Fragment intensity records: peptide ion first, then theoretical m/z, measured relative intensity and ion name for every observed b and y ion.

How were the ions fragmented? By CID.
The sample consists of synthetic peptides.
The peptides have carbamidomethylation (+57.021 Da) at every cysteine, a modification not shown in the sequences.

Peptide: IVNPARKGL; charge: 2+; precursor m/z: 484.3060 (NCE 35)
189.123 : 1 y2;
213.160 : 18 b2;
237.163 : 1 y4++;
272.682 : 1 y5++;
317.218 : 2 y3;
321.208 : 9 y6++;
326.200 : 1 b6++;
327.203 : 16 b3;
378.230 : 100 y7++;
390.248 : 1 b7++;
418.759 : 7 b8++;
424.255 : 1 b4;
427.764 : 37 y8++;
473.319 : 2 y4;
495.293 : 1 b5;
544.357 : 3 y5;
641.409 : 59 y6;
651.394 : 3 b6;
755.452 : 49 y7;
779.489 : 1 b7;
836.510 : 1 b8;
854.521 : 1 y8

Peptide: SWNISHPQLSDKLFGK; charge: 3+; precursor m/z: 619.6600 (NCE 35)
176.105 : 1 y3++;
274.119 : 9 b2;
351.203 : 1 y3;
354.208 : 1 y6++;
363.172 : 1 b6++;
388.162 : 3 b3;
454.266 : 2 y8++;
464.287 : 1 y4;
501.246 : 4 b4;
518.295 : 3 y9++;
532.270 : 3 b9++;
566.822 : 10 y10++;
575.786 : 8 b10++;
592.382 : 8 y5;
635.351 : 4 y11++;
678.867 : 21 y12++;
697.347 : 2 b12++;
707.409 : 3 y6;
725.337 : 4 b6;
735.409 : 17 y13++;
753.889 : 3 b13++;
792.431 : 100 y14++;
794.441 : 6 y7;
822.389 : 3 b7;
855.934 : 8 b15++;
885.470 : 3 y15++;
907.525 : 2 y8;
950.448 : 1 b8;
1035.583 : 1 y9;
1063.532 : 1 b9;
1132.636 : 1 y10;
1150.564 : 1 b10;
1265.591 : 1 b11;
1356.727 : 1 y12

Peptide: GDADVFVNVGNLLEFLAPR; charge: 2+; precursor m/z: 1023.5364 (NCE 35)
343.209 : 38 y3;
359.120 : 2 b4;
456.293 : 11 y4;
458.188 : 8 b5;
603.361 : 48 y5;
605.257 : 9 b6;
704.325 : 17 b7;
721.412 : 1 y13++;
732.404 : 42 y6;
794.946 : 2 y14++;
818.368 : 6 b8;
844.480 : 2 y15++;
845.488 : 29 y7;
901.994 : 3 y16++;
917.436 : 37 b9;
937.512 : 1 y17++;
958.572 : 15 y8;
974.458 : 8 b10;
1072.615 : 16 y9;
1088.501 : 3 b11;
1129.636 : 100 y10;
1201.585 : 12 b12;
1228.705 : 21 y11;
1314.669 : 15 b13;
1342.748 : 60 y12;
1441.816 : 21 y13;
1443.711 : 25 b14;
1588.885 : 21 y14;
1590.780 : 12 b15;
1687.953 : 10 y15;
1703.864 : 36 b16;
1774.901 : 38 b17;
1871.954 : 1 b18

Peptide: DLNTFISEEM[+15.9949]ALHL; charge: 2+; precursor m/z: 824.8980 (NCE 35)
229.118 : 1 b2;
269.161 : 10 y2;
343.161 : 2 b3;
382.245 : 2 y3;
444.209 : 7 b4;
453.282 : 6 y4;
473.221 : 1 y8++;
591.277 : 16 b5;
600.317 : 10 y5;
603.297 : 1 y10++;
704.361 : 27 b6;
710.842 : 6 y12++;
729.360 : 17 y6;
759.351 : 30 b13++;
791.393 : 7 b7;
858.403 : 16 y7;
920.436 : 3 b8;
945.435 : 100 y8;
1049.479 : 5 b9;
1058.519 : 63 y9;
1196.514 : 5 b10;
1205.587 : 16 y10;
1267.551 : 4 b11;
1306.635 : 5 y11;
1380.635 : 19 b12;
1420.678 : 1 y12;
1517.694 : 1 b13

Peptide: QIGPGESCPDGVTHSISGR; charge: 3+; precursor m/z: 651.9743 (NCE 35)
232.140 : 1 y2;
242.150 : 4 b2;
260.148 : 1 y5++;
299.171 : 2 b3;
319.172 : 3 y3;
328.677 : 7 y6++;
379.201 : 9 y7++;
396.224 : 1 b4;
432.257 : 5 y4;
453.246 : 1 b5;
457.246 : 40 y9++;
514.760 : 3 y10++;
519.289 : 13 y5;
563.286 : 40 y11++;
582.288 : 3 b6;
643.301 : 21 y12++;
656.347 : 5 y6;
669.320 : 1 b7;
686.817 : 84 y13++;
718.317 : 5 b14++;
751.339 : 12 y14++;
757.395 : 7 y7;
761.833 : 3 b15++;
779.849 : 10 y15++;
818.375 : 1 b16++;
828.376 : 31 y16++;
829.351 : 10 b8;
856.886 : 100 y17++;
890.402 : 2 b18++;
913.429 : 7 y18++;
913.485 : 7 y9;
926.404 : 1 b9;
1028.512 : 1 y10;
1041.431 : 2 b10;
1098.452 : 1 b11;
1125.565 : 3 y11;
1197.521 : 1 b12;
1285.595 : 1 y12;
1298.568 : 1 b13;
1372.627 : 1 y13;
1435.627 : 1 b14

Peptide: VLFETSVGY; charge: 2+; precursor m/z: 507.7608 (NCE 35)
182.081 : 54 y1;
213.160 : 9 b2;
239.103 : 36 y2;
338.171 : 14 y3;
360.228 : 46 b3;
425.203 : 37 y4;
489.271 : 100 b4;
526.251 : 39 y5;
590.318 : 34 b5;
655.293 : 8 y6;
677.350 : 10 b6;
776.419 : 33 b7;
802.362 : 8 y7;
833.440 : 56 b8;
915.446 : 1 y8

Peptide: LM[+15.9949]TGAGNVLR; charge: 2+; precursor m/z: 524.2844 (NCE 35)
175.119 : 3 y1;
261.127 : 19 b2;
288.203 : 5 y2;
315.190 : 1 y6++;
362.174 : 10 b3;
387.271 : 3 y3;
394.225 : 1 y8++;
419.196 : 2 b4;
467.742 : 12 y9++;
490.233 : 4 b5;
501.314 : 3 y4;
547.254 : 1 b6;
558.336 : 17 y5;
629.373 : 7 y6;
661.297 : 1 b7;
686.394 : 25 y7;
760.366 : 2 b8;
787.442 : 100 y8;
873.450 : 3 b9;
934.477 : 1 y9

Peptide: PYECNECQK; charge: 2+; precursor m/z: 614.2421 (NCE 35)
261.123 : 29 b2;
275.171 : 4 y2;
282.626 : 1 y4++;
339.647 : 1 y5++;
390.166 : 15 b3;
435.202 : 18 y3;
484.184 : 15 y7++;
550.197 : 32 b4;
564.245 : 24 y4;
565.716 : 34 y8++;
664.240 : 8 b5;
678.288 : 17 y5;
793.282 : 16 b6;
838.318 : 56 y6;
953.313 : 13 b7;
967.361 : 100 y7;
1081.371 : 12 b8;
1130.424 : 27 y8

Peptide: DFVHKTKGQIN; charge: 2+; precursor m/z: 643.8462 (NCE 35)
246.145 : 3 y2;
263.103 : 17 b2;
280.164 : 1 y5++;
314.166 : 1 b5++;
362.171 : 4 b3;
374.203 : 2 y3;
394.735 : 1 y7++;
428.737 : 2 b7++;
431.225 : 3 y4;
457.248 : 2 b8++;
463.264 : 54 y8++;
499.230 : 26 b4;
512.799 : 32 y9++;
521.277 : 20 b9++;
559.320 : 9 y5;
577.819 : 100 b10++;
586.333 : 74 y10++;
627.325 : 30 b5;
660.367 : 27 y6;
728.373 : 11 b6;
788.462 : 42 y7;
856.468 : 16 b7;
913.489 : 4 b8;
925.521 : 31 y8;
1024.590 : 4 y9;
1041.548 : 8 b9;
1154.632 : 1 b10;
1171.658 : 1 y10

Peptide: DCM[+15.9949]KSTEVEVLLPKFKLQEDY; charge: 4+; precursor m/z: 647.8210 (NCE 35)
182.081 : 1 y1;
276.065 : 8 b2;
276.101 : 8 b4++;
297.108 : 2 y2;
319.617 : 1 b5++;
357.522 : 1 y8+++;
370.141 : 3 b6++;
398.198 : 1 y6++;
423.100 : 4 b3;
427.568 : 3 y10+++;
465.262 : 1 y11+++;
471.732 : 6 y7++;
498.285 : 2 y12+++;
541.299 : 4 y13+++;
548.718 : 10 b9++;
549.609 : 18 b14+++;
551.195 : 7 b4;
554.209 : 4 y4;
574.322 : 10 y14+++;
584.306 : 20 y9++;
598.632 : 19 b15+++;
617.336 : 5 y15+++;
638.227 : 2 b5;
641.330 : 1 b16+++;
654.794 : 4 b11++;
667.293 : 2 y5;
680.030 : 2 y17+++;
697.390 : 36 y11++;
711.336 : 3 b12++;
721.711 : 12 b18+++;
722.728 : 14 y18+++;
739.275 : 9 b6;
746.924 : 50 y12++;
759.863 : 8 b13++;
764.725 : 5 b19+++;
795.388 : 3 y6;
803.068 : 48 b20+++;
811.445 : 84 y13++;
860.980 : 100 y14++;
868.318 : 26 b7;
897.444 : 1 b15++;
925.501 : 31 y15++;
942.457 : 4 y7;
961.492 : 1 b16++;
967.386 : 8 b8;
976.025 : 3 y16++;
1019.541 : 3 y17++;
1070.552 : 1 y8;
1083.588 : 1 y18++;
1096.429 : 4 b9;
1146.584 : 1 b19++;
1167.604 : 10 y9;
1195.497 : 1 b10;
1280.688 : 1 y10;
1308.581 : 1 b11;
1393.773 : 1 y11;
1421.665 : 1 b12;
1492.841 : 1 y12

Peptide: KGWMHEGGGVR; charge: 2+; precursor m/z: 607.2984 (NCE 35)
175.119 : 2 y1;
186.124 : 2 b2;
223.130 : 1 y5++;
274.187 : 1 y2;
287.651 : 1 y6++;
331.209 : 1 y3;
356.180 : 16 y7++;
372.203 : 5 b3;
385.176 : 1 b6++;
388.230 : 6 y4;
421.701 : 9 y8++;
442.198 : 1 b8++;
445.252 : 42 y5;
503.243 : 16 b4;
514.740 : 24 y9++;
520.243 : 5 b10++;
543.251 : 100 y10++;
574.294 : 45 y6;
640.302 : 12 b5;
711.353 : 61 y7;
769.345 : 20 b6;
826.366 : 4 b7;
842.394 : 33 y8;
883.388 : 2 b8;
940.409 : 3 b9;
1028.473 : 13 y9;
1039.478 : 11 b10;
1085.495 : 30 y10

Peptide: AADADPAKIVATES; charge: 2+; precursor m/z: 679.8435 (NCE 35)
235.092 : 9 y2;
258.108 : 4 b3;
329.146 : 5 b4;
336.140 : 18 y3;
374.216 : 2 y7++;
407.177 : 23 y4;
427.224 : 2 b9++;
444.173 : 30 b5;
458.261 : 2 y9++;
476.759 : 6 b10++;
506.246 : 19 y5;
512.277 : 15 b11++;
541.225 : 7 b6;
551.293 : 3 y11++;
562.801 : 35 b12++;
608.806 : 7 y12++;
612.262 : 11 b7;
627.322 : 100 b13++;
644.325 : 5 y13++;
740.357 : 9 b8;
747.425 : 3 y7;
818.462 : 3 y8;
853.441 : 35 b9;
915.515 : 50 y9;
952.510 : 96 b10;
1023.547 : 81 b11;
1030.542 : 12 y10;
1101.579 : 3 y11;
1124.595 : 63 b12;
1216.606 : 1 y12;
1253.637 : 1 b13